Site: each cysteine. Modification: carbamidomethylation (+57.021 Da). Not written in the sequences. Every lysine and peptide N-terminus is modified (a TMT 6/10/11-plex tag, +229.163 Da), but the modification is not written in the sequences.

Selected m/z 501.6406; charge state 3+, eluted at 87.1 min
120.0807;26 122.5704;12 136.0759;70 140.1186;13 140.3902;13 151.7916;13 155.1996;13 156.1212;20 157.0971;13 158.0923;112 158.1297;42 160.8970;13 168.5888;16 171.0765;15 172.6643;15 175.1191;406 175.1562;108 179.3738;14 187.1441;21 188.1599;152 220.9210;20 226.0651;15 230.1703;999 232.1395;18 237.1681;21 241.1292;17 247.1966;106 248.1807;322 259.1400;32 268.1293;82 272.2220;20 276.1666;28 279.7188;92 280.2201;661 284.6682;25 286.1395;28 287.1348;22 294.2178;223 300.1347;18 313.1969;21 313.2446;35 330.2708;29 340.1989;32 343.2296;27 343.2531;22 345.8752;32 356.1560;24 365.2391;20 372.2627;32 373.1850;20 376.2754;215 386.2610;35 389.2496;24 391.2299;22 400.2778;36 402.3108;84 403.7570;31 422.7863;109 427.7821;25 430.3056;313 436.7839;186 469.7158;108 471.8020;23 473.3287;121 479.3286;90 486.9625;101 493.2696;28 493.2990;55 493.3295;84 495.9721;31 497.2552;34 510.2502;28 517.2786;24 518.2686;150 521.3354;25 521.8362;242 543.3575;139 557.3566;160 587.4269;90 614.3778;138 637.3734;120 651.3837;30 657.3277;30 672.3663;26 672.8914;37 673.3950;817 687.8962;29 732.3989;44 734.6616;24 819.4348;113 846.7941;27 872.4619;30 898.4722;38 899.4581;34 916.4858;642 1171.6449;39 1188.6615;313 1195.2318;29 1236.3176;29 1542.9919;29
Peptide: KPSTLGANTR
Estimated probability: 99%
PTMs: only the fixed ones
Elemental formula: C59[13C]8H117N17[15N]2O19
Matched intensity: 42%
Backbone bonds with an ion: 9 of 9
Protein: UDP-glucuronosyltransferase 2A3 (UGT2A3, Q6UWM9)
Order not fixed by the main ion series: none
Marked peaks: y1-NH3 158.09; y1 175.12; whole tag 230.17; y2-NH3 259.14; PST-H2O internal 268.13; y2 276.17; PST internal 286.14; ANT internal 287.13; b1²⁺ 294.22; y3-NH3 373.19; b3²⁺ 386.26; b4-H2O²⁺ 427.78; b4²⁺ 436.78; b5²⁺ 493.33; y5 518.27; b6²⁺ 521.84; b7²⁺ 557.36; b1 587.43; b8²⁺ 614.38; y7 732.40; y8 819.43; y9-H2O 898.47; y9-NH3 899.46; y9 916.49

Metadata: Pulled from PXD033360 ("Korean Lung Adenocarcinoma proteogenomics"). Species of origin: Homo sapiens. Sample conditions: material: lung tissue; clinical group: never-smoker lung adenocarcinoma without EGFR or ALK alteration; extract: tryptic peptides, high-pH reversed-phase fraction, global proteome; fraction: 19. Proteolysis was carried out with trypsin. Instrument: Q Exactive (fragmentation by HCD).